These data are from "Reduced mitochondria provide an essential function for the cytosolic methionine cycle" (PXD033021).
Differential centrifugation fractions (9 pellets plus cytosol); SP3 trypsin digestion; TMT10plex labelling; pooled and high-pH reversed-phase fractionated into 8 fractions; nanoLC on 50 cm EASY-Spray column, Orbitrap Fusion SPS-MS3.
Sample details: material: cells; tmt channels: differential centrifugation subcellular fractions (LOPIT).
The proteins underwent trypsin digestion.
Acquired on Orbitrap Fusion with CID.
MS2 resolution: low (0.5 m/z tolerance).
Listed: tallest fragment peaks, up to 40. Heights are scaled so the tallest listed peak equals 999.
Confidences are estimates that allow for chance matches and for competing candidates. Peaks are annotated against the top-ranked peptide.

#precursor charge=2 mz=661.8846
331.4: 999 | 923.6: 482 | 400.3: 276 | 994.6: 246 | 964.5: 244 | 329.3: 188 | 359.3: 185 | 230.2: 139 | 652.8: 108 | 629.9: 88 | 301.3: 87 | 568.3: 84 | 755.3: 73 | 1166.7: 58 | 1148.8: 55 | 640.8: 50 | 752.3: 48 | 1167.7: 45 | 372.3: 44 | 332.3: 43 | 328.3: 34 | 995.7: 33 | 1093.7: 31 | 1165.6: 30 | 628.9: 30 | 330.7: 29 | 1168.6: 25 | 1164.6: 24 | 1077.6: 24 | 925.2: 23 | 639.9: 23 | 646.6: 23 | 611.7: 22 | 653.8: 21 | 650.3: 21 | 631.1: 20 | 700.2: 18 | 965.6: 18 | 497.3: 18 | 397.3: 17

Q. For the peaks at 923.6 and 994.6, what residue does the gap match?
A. Spacing 71.0 -> alanine (A), residue mass 71.0.

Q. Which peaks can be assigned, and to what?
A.
ion	m/z
y9	923.6
b2	400.3
y10	994.6
b8	964.5
b1	329.3
y3	359.3
precursor-H2O^2	652.8
a1	301.3
b4	568.3
y7	755.3
b10	1148.8
b6	752.3
a2	372.3
y10 isotope	995.7
b9	1077.6
b8 isotope	965.6
b3	497.3

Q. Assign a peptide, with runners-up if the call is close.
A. [TMT6plex]-VAPAPSPDLAR (confident, 99%)